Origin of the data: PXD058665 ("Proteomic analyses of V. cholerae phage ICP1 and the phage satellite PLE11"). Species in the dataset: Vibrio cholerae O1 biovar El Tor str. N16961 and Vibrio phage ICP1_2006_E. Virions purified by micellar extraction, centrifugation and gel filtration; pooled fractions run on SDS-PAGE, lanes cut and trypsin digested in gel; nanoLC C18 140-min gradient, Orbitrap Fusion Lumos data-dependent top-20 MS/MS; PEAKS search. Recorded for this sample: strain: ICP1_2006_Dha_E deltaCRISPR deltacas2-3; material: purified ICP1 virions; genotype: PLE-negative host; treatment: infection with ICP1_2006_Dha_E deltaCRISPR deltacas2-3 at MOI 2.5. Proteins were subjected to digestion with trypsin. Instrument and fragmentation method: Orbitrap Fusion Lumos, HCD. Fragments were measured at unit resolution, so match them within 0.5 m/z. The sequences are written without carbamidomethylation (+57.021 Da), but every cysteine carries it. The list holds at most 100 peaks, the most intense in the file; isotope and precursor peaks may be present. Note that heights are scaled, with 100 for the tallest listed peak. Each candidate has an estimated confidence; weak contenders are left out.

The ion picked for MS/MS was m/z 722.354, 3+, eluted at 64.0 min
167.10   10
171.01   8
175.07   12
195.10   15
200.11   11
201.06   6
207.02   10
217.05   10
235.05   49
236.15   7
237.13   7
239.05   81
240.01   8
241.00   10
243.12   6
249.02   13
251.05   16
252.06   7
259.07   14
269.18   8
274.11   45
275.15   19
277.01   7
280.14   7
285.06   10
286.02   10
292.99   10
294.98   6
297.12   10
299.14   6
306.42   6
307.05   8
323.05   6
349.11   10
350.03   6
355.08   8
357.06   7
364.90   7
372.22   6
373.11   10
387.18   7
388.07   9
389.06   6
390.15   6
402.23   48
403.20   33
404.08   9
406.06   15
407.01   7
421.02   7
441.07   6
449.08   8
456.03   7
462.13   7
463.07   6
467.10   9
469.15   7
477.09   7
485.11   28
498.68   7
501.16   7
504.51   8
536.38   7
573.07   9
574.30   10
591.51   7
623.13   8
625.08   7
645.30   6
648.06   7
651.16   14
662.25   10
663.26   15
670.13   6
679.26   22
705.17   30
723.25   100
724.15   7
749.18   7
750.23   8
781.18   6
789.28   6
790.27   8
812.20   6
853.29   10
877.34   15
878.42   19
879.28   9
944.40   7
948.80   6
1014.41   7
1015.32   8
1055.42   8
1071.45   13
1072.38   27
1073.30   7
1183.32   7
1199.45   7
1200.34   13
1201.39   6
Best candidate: M(+15.99)SNIEEFVQGHSSSVDVRK
Estimated confidence: very strong, 99%
Modified residues: oxidation on M1; Theoretical neutral mass: 2164.0219 Da; Explained intensity: 16%; Bonds covered: 9 of 18; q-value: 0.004; Precursor neutral mass: 2164.040 Da
Annotated peaks: 207.02 a2, 217.05 b2-H2O, 235.05 b2, 259.07 y4²⁺, 349.11 b3, 402.23 y3, 462.13 b4, 536.38 y10²⁺, 790.27 y7, 877.34 y8, 1014.41 y9, 1071.45 y10